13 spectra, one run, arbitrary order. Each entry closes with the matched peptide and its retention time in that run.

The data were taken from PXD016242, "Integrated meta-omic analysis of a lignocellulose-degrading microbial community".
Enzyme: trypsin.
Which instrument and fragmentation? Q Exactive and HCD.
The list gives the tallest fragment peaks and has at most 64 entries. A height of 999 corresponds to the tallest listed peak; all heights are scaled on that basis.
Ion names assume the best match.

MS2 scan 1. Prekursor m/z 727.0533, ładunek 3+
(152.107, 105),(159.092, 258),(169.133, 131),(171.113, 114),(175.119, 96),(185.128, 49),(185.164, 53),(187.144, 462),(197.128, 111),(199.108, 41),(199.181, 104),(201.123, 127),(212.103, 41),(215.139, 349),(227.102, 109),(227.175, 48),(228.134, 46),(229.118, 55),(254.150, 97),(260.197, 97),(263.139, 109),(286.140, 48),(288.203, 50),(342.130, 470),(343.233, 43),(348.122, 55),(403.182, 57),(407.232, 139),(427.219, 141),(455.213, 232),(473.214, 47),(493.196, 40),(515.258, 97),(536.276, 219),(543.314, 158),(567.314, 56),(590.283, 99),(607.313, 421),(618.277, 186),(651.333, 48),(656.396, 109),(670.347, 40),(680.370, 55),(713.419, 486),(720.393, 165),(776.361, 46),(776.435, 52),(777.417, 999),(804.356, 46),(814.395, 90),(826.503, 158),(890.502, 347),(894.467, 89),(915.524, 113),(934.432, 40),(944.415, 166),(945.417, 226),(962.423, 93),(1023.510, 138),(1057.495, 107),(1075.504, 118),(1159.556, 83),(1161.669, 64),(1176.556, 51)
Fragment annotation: {"y2": 260.197, "y3": 407.232, "y4": 536.276, "y5": 607.313, "y6": 720.393, "y7": 777.417, "y8": 890.502, "b2": 215.139, "b9": 1075.504, "b10": 1176.556, "y3-CH4SO": 343.233, "y5-CH4SO": 543.314, "y5-NH3": 590.283, "y6-CH4SO": 656.396, "y7-CH4SO": 713.419, "y8-CH4SO": 826.503, "b2-H2O": 197.128, "b6-H2O": 651.333, "b7-H2O": 814.395, "b9-H2O": 1057.495, "a2": 187.144, "LG internal": 171.113, "IA internal": 185.128, "TP internal": 199.108, "LL-CO internal": 199.181, "DI-CO internal": 201.123, "PE internal": 227.102, "LL internal": 227.175, "DI internal": 229.118, "PED internal": 342.130, "AEM[Oxidation] internal": 348.122, "PEDI internal": 455.213, "PEDIY internal": 618.277, "PEDIYW internal": 804.356, "W immonium": 159.092}
Top hit: LTPEDIYWGTLLGIAEM[Oxidation]IK (99%)
RT: 80.4 min

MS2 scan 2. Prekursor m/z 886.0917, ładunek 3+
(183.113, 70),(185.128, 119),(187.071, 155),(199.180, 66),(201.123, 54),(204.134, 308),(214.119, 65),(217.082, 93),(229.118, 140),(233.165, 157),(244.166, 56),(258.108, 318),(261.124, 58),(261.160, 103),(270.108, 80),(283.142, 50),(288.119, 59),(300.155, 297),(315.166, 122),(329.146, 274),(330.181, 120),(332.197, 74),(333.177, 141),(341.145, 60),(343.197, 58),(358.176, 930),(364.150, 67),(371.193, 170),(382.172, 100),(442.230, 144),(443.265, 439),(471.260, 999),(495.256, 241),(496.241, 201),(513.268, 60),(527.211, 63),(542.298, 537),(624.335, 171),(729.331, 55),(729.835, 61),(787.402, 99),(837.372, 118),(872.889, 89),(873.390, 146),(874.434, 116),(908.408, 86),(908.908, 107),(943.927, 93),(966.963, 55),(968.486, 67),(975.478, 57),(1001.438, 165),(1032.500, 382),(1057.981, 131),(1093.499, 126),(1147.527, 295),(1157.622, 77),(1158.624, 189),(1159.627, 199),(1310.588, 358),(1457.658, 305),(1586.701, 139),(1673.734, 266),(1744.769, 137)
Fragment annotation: {"y2": 204.134, "y3": 333.177, "y4": 496.241, "y5": 624.335, "y6": 787.402, "y7": 874.434, "y8": 975.478, "y9": 1032.500, "y10": 1147.527, "y11": 1310.588, "y12": 1457.658, "y12²⁺": 729.331, "y13": 1586.701, "y14": 1673.734, "y14²⁺": 837.372, "y15": 1744.769, "y15²⁺": 872.889, "y16²⁺": 908.408, "y17²⁺": 943.927, "y18²⁺": 1001.438, "y19²⁺": 1057.981, "y20²⁺": 1093.499, "b3": 358.176, "b4": 471.260, "b5": 542.298, "y3-H2O": 315.166, "a2": 183.113, "a3": 330.181, "a4": 443.265, "LA internal": 185.128, "DA internal": 187.071, "LD-CO internal": 201.123, "AAA internal": 214.119, "SE internal": 217.082, "LD internal": 229.118, "FL-CO internal": 233.165, "DAA internal": 258.108, "FL internal": 261.160, "ASE-H2O internal": 270.108, "ASE internal": 288.119, "ALD internal": 300.155, "DAAA internal": 329.146, "FLA internal": 332.197, "SEF internal": 364.150, "ALDA internal": 371.193, "SEFY internal": 527.211, "y12²⁺ 13C": 729.835, "y15²⁺ 13C": 873.390, "y16²⁺ 13C": 908.908}
Top hit: [Gln->pyro-Glu]-QVFLALDAAASEFYDGTSYKYEGK (99%)
RT: 71.3 min

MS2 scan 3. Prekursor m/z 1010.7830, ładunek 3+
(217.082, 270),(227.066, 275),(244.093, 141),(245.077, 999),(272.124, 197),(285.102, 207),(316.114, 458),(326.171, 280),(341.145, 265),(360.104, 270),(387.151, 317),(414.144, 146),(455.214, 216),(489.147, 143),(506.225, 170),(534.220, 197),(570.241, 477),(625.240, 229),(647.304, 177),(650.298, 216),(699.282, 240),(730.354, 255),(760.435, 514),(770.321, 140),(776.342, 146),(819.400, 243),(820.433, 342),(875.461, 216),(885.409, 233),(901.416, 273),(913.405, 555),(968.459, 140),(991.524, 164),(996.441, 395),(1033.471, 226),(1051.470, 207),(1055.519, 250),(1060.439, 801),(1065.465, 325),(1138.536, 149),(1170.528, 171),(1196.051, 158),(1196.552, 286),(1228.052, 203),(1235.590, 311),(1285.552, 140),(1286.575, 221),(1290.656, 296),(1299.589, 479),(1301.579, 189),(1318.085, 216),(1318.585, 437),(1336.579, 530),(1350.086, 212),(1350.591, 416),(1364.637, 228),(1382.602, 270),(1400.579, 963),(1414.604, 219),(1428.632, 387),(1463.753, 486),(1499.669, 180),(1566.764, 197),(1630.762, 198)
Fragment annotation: {"y8": 901.416, "y14": 1630.762, "b3": 272.124, "b4": 387.151, "b5": 534.220, "b6": 647.304, "b7": 776.342, "b8": 913.405, "b9": 1060.439, "b11": 1285.552, "b12": 1400.579, "b18²⁺": 1065.465, "b20²⁺": 1170.528, "b21²⁺": 1228.052, "b23²⁺": 1350.086, "b24²⁺": 1414.604, "y14-CH4SO": 1566.764, "b9-CH4SO": 996.441, "b10-H2O²⁺": 570.241, "b12-CH4SO": 1336.579, "a5": 506.225, "a8": 885.409, "AED internal": 316.114, "PLD internal": 326.171, "PQD internal": 341.145, "DED internal": 360.104, "EHM[Oxidation] internal": 414.144, "PLDE internal": 455.214, "DEDE internal": 489.147, "PLDEDE internal": 699.282, "PDTM[Oxidation]RL internal": 730.354, "b23²⁺ 13C": 1350.591}
Top hit: AAEDFLEHM[Oxidation]PQDPDTM[Oxidation]RLPLDEDEAI (99%)
RT: 45.6 min

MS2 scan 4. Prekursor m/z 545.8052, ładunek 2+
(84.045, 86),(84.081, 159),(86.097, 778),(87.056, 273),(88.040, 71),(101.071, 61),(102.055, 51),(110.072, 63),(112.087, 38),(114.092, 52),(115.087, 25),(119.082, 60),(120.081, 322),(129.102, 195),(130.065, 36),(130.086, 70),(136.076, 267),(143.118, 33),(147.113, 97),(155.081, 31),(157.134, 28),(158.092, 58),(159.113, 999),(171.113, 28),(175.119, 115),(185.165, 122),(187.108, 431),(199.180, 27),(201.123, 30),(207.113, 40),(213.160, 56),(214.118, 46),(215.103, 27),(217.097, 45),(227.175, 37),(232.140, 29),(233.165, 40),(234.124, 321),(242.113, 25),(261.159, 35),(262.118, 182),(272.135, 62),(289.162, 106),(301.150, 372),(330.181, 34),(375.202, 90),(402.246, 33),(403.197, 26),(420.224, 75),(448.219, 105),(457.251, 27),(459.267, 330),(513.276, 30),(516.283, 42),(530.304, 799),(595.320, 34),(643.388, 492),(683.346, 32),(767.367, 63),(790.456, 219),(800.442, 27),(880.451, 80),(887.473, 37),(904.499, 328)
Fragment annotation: {"y1": 175.119, "y2": 232.140, "y3": 289.162, "y4": 402.246, "y5": 459.267, "y6": 530.304, "y7": 643.388, "y8": 790.456, "y9": 904.499, "b2": 187.108, "b3": 301.150, "b4": 448.219, "y1-NH3": 158.092, "y3-NH3": 272.135, "y6-NH3": 513.276, "y9-NH3": 887.473, "a2": 159.113, "a4": 420.224, "GL-CO internal": 143.118, "GL internal": 171.113, "VN internal": 214.118, "FI-CO internal": 233.165, "NF-CO internal": 234.124, "FI internal": 261.159, "NF internal": 262.118, "NFI internal": 375.202, "L/I immonium": 86.097, "N immonium": 87.056, "R-NH3 immonium": 112.087, "F immonium": 120.081}
Top hit: SVNFIAGLGGR (99%)
RT: 37.4 min

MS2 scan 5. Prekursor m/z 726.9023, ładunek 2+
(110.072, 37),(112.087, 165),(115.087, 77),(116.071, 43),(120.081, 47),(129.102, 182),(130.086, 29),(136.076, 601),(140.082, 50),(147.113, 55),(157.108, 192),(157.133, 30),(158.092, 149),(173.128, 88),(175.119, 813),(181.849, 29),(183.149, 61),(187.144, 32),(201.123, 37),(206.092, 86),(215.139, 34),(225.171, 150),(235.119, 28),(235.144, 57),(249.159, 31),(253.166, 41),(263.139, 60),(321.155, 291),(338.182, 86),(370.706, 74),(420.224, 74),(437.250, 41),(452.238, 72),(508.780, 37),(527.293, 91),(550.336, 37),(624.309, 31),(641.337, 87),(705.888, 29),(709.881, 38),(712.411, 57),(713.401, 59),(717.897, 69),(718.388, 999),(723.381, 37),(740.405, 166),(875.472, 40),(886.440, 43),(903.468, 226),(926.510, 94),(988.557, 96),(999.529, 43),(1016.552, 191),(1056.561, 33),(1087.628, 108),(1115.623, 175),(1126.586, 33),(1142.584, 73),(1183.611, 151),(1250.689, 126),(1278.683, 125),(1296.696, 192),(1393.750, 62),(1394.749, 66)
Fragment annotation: {"y1": 175.119, "y2": 338.182, "y3": 437.250, "y4": 550.336, "y5": 713.401, "y7": 926.510, "y9": 1126.586, "y10": 1183.611, "y11": 1296.696, "b5": 527.293, "b6": 641.337, "b7": 740.405, "b7²⁺": 370.706, "b8": 903.468, "b8²⁺": 452.238, "b9": 1016.552, "b9²⁺": 508.780, "b10": 1115.623, "b11": 1278.683, "y1-H2O": 157.108, "y1-NH3": 158.092, "y2-NH3": 321.155, "y3-NH3": 420.224, "b2-NH3": 253.166, "b6-NH3": 624.309, "b7-NH3": 723.381, "b8-NH3": 886.440, "b9-NH3": 999.529, "a7": 712.411, "a8": 875.472, "a9": 988.557, "a10": 1087.628, "a11": 1250.689, "prec-H2O²⁺": 717.897, "prec-NH3²⁺": 718.388, "VY-CO internal": 235.144, "VY internal": 263.139, "R-NH3 immonium": 112.087, "Y immonium": 136.076}
Top hit: RLGAENVYIVYR (99%)
RT: 27.9 min

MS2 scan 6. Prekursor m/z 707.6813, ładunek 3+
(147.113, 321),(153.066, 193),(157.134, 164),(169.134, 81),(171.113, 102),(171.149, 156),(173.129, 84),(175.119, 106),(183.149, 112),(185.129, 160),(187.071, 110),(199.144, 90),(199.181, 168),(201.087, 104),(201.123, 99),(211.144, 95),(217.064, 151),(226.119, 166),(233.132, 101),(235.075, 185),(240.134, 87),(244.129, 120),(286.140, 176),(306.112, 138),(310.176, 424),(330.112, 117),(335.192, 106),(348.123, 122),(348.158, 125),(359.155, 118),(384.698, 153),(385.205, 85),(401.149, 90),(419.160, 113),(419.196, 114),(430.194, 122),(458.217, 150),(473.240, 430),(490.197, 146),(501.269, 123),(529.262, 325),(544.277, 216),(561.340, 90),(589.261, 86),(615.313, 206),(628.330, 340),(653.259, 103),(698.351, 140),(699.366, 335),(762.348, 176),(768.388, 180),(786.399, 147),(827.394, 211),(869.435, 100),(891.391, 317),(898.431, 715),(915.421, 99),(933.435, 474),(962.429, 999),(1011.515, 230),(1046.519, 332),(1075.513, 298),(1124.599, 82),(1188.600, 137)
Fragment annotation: {"y1": 147.113, "y2": 310.176, "y3": 473.240, "y4": 544.277, "y5": 615.313, "y6": 762.348, "y7": 891.391, "y8": 962.429, "y9": 1075.513, "y10": 1188.600, "b2": 244.129, "b3": 359.155, "b4": 430.194, "b5": 529.262, "b6": 628.330, "b7": 699.366, "b8": 786.399, "b9": 933.435, "b10": 1046.519, "y6-CH4SO": 698.351, "y7-CH4SO": 827.394, "y8-CH4SO": 898.431, "y9-CH4SO": 1011.515, "y10-CH4SO": 1124.599, "b2-H2O": 226.119, "b8-H2O": 768.388, "b8-H2O²⁺": 384.698, "b9-CH4SO": 869.435, "b9-H2O": 915.421, "b9-H2O²⁺": 458.217, "a5": 501.269, "IA-CO internal": 157.134, "AV internal": 171.113, "VV-CO internal": 171.149, "IA internal": 185.129, "DA internal": 187.071, "VV internal": 199.144, "AE internal": 201.087, "SM[Oxidation]-H2O internal": 217.064, "SM[Oxidation] internal": 235.075, "DAV internal": 286.140, "ASM[Oxidation] internal": 306.112, "AEM[Oxidation]-H2O internal": 330.112, "AEM[Oxidation] internal": 348.123, "SM[Oxidation]L internal": 348.158, "DAVV internal": 385.205, "AEM[Oxidation]A internal": 419.160, "ASM[Oxidation]L internal": 419.196}
Top hit: DKDAVVASM[Oxidation]LIAEM[Oxidation]AAYYK (99%)
RT: 43.8 min

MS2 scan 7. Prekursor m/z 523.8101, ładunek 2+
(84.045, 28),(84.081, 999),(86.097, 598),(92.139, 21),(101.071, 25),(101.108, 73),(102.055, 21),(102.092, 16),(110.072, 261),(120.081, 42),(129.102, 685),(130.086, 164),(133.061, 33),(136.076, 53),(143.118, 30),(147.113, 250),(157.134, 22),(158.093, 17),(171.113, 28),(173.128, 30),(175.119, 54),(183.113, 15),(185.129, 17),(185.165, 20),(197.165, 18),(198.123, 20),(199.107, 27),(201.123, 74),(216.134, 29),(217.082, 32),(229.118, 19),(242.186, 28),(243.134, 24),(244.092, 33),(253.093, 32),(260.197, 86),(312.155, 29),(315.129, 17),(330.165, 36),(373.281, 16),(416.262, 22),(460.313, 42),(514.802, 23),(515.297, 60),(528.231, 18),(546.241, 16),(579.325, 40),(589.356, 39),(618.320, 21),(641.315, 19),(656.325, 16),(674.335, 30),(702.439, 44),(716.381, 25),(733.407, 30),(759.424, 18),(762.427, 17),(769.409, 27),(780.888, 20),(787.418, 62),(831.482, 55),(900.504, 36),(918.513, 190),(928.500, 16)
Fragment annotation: {"y1": 147.113, "y2": 260.197, "y3": 373.281, "y4": 460.313, "y5": 589.356, "y6": 702.439, "y7": 831.482, "y8": 918.513, "b2": 216.134, "b6": 674.335, "b7": 787.418, "b8": 900.504, "y1-H2O": 129.102, "y1-NH3": 130.086, "y2-H2O": 242.186, "b2-H2O": 198.123, "b2-NH3": 199.107, "b6-H2O": 656.325, "b7-H2O": 769.409, "a1": 101.108, "a7": 759.424, "prec-H2O²⁺": 514.802, "prec-NH3²⁺": 515.297, "SEI-H2O internal": 312.155, "SEI internal": 330.165, "E-H2O immonium": 84.045, "K-NH3 immonium": 84.081, "L/I immonium": 86.097, "E immonium": 102.055}
Top hit: KSEIESLLK (99%)
RT: 24.6 min

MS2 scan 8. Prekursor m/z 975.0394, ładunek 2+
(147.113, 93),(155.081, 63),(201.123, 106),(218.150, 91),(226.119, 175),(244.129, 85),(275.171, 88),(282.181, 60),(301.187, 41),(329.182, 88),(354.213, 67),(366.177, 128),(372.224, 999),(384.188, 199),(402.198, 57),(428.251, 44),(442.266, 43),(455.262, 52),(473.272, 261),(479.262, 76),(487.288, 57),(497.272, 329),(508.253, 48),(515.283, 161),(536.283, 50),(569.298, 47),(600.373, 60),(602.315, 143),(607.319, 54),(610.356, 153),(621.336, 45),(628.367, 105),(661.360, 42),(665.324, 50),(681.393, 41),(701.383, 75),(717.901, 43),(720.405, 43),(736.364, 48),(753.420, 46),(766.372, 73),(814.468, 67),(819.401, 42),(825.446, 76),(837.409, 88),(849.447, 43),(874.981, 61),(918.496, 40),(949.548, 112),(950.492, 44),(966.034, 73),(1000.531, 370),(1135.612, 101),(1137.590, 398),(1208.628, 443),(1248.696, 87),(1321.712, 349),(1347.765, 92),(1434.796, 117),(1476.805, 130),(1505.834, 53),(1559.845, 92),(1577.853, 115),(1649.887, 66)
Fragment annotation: {"y1": 147.113, "y2": 218.150, "y3": 275.171, "y4": 372.224, "y5": 473.272, "y6": 602.315, "y7": 701.383, "y8": 814.468, "y10": 1000.531, "y11": 1137.590, "y11²⁺": 569.298, "y12": 1208.628, "y13": 1321.712, "y13²⁺": 661.360, "y14": 1434.796, "y14²⁺": 717.901, "y15": 1505.834, "y15²⁺": 753.420, "y17": 1649.887, "y17²⁺": 825.446, "y18²⁺": 874.981, "y19²⁺": 918.496, "b2": 201.123, "b6": 515.283, "b7": 628.367, "b10": 949.548, "b12": 1135.612, "b13": 1248.696, "b14": 1347.765, "b15": 1476.805, "b16": 1577.853, "y4-H2O": 354.213, "y5-H2O": 455.262, "b3-H2O": 282.181, "b6-H2O": 497.272, "b7-H2O": 610.356, "b16-H2O": 1559.845, "a6": 487.288, "a7": 600.373, "prec-H2O²⁺": 966.034, "PG internal": 155.081, "PGA internal": 226.119, "SVG internal": 244.129, "GSAI internal": 329.182}
Top hit: LSVGSAIIAHGELVETPGAK (99%)
RT: 36.2 min

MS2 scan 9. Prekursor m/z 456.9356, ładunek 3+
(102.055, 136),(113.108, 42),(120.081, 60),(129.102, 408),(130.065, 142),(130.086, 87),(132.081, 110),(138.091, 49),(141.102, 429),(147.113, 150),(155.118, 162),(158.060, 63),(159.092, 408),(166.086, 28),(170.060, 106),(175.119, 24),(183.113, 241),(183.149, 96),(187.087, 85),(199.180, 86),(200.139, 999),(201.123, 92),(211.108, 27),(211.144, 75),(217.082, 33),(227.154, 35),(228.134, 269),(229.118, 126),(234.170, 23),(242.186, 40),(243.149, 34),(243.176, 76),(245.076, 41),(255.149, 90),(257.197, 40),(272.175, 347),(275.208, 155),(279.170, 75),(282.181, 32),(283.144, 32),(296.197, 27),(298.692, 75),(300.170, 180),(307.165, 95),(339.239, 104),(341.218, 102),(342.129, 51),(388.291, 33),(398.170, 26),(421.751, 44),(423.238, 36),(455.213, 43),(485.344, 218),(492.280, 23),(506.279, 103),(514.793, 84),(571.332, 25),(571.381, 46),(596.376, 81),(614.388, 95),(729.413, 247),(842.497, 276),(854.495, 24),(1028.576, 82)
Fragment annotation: {"y1": 147.113, "y2": 275.208, "y3": 388.291, "y4": 485.344, "y4²⁺": 243.176, "y5": 614.388, "y6": 729.413, "y7": 842.497, "y7²⁺": 421.751, "y8": 1028.576, "y8²⁺": 514.793, "y9²⁺": 571.332, "b2": 228.134, "b3": 341.218, "y1-H2O": 129.102, "y1-NH3": 130.086, "y2-H2O": 257.197, "y5-H2O": 596.376, "y5-H2O²⁺": 298.692, "y8-NH3²⁺": 506.279, "b2-NH3": 211.108, "a2": 200.139, "PI-CO internal": 183.149, "LD-CO internal": 201.123, "PI internal": 211.144, "DE-CO internal": 217.082, "LD internal": 229.118, "IK internal": 242.186, "DE internal": 245.076, "IW-CO internal": 272.175, "IW internal": 300.170, "PIK internal": 339.239, "DEP internal": 342.129, "LDEP internal": 455.213, "E immonium": 102.055, "W immonium": 159.092}
Top hit: NLIWLDEPIKK (99%)
RT: 37.1 min

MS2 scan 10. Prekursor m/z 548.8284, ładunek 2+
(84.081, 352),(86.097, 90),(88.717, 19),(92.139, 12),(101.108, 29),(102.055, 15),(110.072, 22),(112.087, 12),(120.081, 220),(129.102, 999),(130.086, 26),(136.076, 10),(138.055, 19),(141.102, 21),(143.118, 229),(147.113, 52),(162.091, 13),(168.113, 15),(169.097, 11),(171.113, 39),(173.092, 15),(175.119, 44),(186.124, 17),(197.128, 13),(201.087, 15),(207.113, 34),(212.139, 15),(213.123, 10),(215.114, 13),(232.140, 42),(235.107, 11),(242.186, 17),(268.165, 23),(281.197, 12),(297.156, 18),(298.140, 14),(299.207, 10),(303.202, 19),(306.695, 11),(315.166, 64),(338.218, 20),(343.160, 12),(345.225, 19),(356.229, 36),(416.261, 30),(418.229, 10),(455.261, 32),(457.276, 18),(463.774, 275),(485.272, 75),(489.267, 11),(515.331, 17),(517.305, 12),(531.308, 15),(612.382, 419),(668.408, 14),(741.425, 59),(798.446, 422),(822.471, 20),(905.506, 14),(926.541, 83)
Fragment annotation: {"y1": 175.119, "y2": 232.140, "y3": 345.225, "y4": 416.261, "y5": 515.331, "y6": 612.382, "y6²⁺": 306.695, "y7": 741.425, "y8": 798.446, "y9": 926.541, "y9²⁺": 463.774, "b2": 171.113, "b3": 299.207, "b4": 356.229, "b5": 485.272, "y2-NH3": 215.114, "y9-NH3²⁺": 455.261, "b3-H2O": 281.197, "b4-H2O": 338.218, "b10-NH3": 905.506, "a2": 143.118, "a5": 457.276, "KG internal": 186.124, "PV internal": 197.128, "IK internal": 242.186, "PVA internal": 268.165, "KGE-H2O internal": 297.156, "KGE internal": 315.166, "K-NH3 immonium": 84.081, "L/I immonium": 86.097, "K immonium": 101.108, "E immonium": 102.055, "R-NH3 immonium": 112.087}
Top hit: GIKGEPVAIGR (99%)
RT: 17.6 min

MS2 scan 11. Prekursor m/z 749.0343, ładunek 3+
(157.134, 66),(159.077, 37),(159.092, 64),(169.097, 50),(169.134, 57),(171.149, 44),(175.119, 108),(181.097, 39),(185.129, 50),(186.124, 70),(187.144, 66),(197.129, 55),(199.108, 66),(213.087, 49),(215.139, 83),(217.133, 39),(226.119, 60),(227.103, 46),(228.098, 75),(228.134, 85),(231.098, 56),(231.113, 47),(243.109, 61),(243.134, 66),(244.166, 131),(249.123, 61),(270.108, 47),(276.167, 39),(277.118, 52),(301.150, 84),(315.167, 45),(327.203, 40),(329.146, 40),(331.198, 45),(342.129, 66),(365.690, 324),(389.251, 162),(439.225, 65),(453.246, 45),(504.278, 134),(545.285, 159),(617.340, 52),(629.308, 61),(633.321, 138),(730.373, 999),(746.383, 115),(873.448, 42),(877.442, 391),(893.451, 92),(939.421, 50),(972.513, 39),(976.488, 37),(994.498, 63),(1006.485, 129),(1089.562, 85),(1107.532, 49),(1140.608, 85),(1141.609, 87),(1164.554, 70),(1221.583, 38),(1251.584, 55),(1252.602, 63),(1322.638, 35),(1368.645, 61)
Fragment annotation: {"y1": 175.119, "y2": 276.167, "y3": 389.251, "y4": 504.278, "y5": 633.321, "y6": 730.373, "y6²⁺": 365.690, "y7": 877.442, "y7²⁺": 439.225, "y8": 1006.485, "y9": 1107.532, "y10": 1164.554, "y11": 1251.584, "b5": 617.340, "b6": 746.383, "b7": 893.451, "b8": 994.498, "b12": 1368.645, "y3-H2O²⁺": 186.124, "b2-NH3": 226.119, "b4-NH3": 453.246, "b8-H2O": 976.488, "b11-H2O": 1221.583, "GT internal": 159.077, "LT-CO internal": 187.144, "LT-H2O internal": 197.129, "PE-CO internal": 199.108, "TE-H2O internal": 213.087, "LT internal": 215.139, "PE internal": 227.103, "NL internal": 228.134, "TE internal": 231.098, "FT-H2O internal": 231.113, "FT internal": 249.123, "FE internal": 277.118, "PED internal": 342.129}
Top hit: KNLNFEFTSGTEFPEDLTR (99%)
RT: 43.8 min

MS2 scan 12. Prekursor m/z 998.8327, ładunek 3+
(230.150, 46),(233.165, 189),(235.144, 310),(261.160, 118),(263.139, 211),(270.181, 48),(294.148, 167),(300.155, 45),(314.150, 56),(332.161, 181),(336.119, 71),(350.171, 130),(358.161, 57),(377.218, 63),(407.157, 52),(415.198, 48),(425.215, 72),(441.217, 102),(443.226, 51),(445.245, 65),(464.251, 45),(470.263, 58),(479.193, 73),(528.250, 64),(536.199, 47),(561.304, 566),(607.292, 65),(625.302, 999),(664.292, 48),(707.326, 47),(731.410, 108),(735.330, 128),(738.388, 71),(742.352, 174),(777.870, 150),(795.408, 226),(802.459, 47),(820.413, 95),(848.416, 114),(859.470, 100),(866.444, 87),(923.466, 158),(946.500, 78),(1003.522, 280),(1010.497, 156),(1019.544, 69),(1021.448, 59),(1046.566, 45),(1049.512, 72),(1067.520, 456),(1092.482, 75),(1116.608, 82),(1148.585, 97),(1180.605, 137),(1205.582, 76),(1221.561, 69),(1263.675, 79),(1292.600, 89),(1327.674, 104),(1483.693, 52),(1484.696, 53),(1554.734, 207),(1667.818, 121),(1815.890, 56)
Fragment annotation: {"y2": 294.148, "y3": 441.217, "y4": 528.250, "y5": 625.302, "y6": 738.388, "y7": 795.408, "y8": 866.444, "y9": 923.466, "y10": 1010.497, "y11": 1067.520, "y12": 1180.605, "y13": 1327.674, "b2": 263.139, "b3": 350.171, "b6": 707.326, "b7": 820.413, "b9": 1019.544, "b10": 1148.585, "b13": 1483.693, "b13²⁺": 742.352, "b14": 1554.734, "b14²⁺": 777.870, "b15": 1667.818, "y2-CH4SO": 230.150, "y3-CH4SO": 377.218, "y4-CH4SO": 464.251, "y5-CH4SO": 561.304, "y5-H2O": 607.292, "y7-CH4SO": 731.410, "y8-NH3²⁺": 425.215, "y9-CH4SO": 859.470, "y10-CH4SO": 946.500, "y11-CH4SO": 1003.522, "y11-H2O": 1049.512, "y12-CH4SO": 1116.608, "y13-CH4SO": 1263.675, "b3-H2O": 332.161, "b4-H2O": 445.245, "a2": 235.144, "IF-CO internal": 233.165, "IF internal": 261.160, "DAI internal": 300.155, "GYD internal": 336.119, "IDE internal": 358.161, "GYDA internal": 407.157, "PSFM[Oxidation] internal": 479.193, "b13 13C": 1484.696}
Top hit: VYSIDELKAEGYDAIFIGSGAGLPSFM[Oxidation]K (99%)
RT: 59.4 min

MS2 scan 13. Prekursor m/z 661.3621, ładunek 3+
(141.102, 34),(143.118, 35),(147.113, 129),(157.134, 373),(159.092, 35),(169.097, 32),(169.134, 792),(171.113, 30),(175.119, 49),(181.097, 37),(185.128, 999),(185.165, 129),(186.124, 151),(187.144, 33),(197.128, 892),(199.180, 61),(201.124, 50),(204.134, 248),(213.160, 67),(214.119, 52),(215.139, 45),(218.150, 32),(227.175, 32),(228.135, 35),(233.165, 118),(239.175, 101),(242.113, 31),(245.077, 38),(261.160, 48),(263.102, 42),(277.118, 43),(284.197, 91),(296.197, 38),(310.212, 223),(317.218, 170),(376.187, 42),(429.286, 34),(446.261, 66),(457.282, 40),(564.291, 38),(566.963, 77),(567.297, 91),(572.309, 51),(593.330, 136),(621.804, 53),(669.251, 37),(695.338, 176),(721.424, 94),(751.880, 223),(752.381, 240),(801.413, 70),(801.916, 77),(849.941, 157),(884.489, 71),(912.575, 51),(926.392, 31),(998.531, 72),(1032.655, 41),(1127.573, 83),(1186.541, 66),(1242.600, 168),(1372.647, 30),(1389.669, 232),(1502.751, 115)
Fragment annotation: {"y1": 147.113, "y2": 204.134, "y3": 317.218, "y4": 446.261, "y5": 593.330, "y6": 721.424, "y7": 884.489, "y8": 998.531, "y9": 1127.573, "y9²⁺": 564.291, "y10": 1242.600, "y10²⁺": 621.804, "y11": 1389.669, "y11²⁺": 695.338, "y12": 1502.751, "y12²⁺": 751.880, "y13²⁺": 801.413, "y14²⁺": 849.941, "y14³⁺": 566.963, "b2": 185.128, "b3": 284.197, "y2-H2O": 186.124, "y11-NH3": 1372.647, "a2": 157.134, "AV-CO internal": 143.118, "VP-CO internal": 169.134, "AV internal": 171.113, "VI-CO internal": 185.165, "VP internal": 197.128, "VI internal": 213.160, "IF-CO internal": 233.165, "DE internal": 245.077, "IF internal": 261.160, "FD internal": 263.102, "FE internal": 277.118, "VPV internal": 296.197, "PVI internal": 310.212, "IFD internal": 376.187, "PVIF internal": 457.282, "PVIFD internal": 572.309, "y14³⁺ 13C": 567.297, "y12²⁺ 13C": 752.381, "y13²⁺ 13C": 801.916}
Top hit: LAVPVIFDENYKFELGK (99%)
RT: 52.1 min